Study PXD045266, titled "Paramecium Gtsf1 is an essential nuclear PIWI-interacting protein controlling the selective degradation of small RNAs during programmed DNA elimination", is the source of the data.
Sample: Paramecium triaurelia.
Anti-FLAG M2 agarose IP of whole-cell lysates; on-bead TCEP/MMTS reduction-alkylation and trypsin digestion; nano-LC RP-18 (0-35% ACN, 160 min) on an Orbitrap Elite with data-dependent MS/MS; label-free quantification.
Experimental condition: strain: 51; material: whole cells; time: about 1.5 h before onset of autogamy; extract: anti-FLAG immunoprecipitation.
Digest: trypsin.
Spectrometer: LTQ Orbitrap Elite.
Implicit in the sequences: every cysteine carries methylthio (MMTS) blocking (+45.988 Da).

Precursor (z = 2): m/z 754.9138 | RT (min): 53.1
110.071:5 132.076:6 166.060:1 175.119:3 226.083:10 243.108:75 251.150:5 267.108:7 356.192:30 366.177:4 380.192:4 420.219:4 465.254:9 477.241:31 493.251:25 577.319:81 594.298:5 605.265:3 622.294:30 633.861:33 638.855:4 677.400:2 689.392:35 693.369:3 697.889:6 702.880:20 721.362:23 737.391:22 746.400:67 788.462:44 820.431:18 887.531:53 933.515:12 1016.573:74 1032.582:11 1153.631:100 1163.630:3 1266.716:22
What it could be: {"NQIHEVVLVGGSTR": "almost certain, 99%"}
Modified residues: none | Elemental formula: C64H109N21O21 | Bonds covered: 11 of 13 | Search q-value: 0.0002 | Measured neutral mass: 1507.813 Da
Fragment assignments:
110.071 5 imm(H)
132.076 6 ?
166.060 1 ?
175.119 3 y1
226.083 10 b2-NH3
243.108 75 b2
251.150 5 int. IH
267.108 7 int. HE
356.192 30 b3
366.177 4 int. HEV
380.192 4 int. IHE
420.219 4 y4
465.254 9 a4
477.241 31 y5
493.251 25 b4
577.319 81 y11 2+
594.298 5 a5
605.265 3 b5-NH3
622.294 30 b5
633.861 33 y12 2+
638.855 4 ?
677.400 2 ?
689.392 35 y7
693.369 3 a6
697.889 6 y13 2+
702.880 20 ?
721.362 23 b6
737.391 22 ?
746.400 67 precursor-NH3 2+
788.462 44 y8
820.431 18 b7
887.531 53 y9
933.515 12 b8
1016.573 74 y10
1032.582 11 b9
1153.631 100 y11
1163.630 3 ?
1266.716 22 y12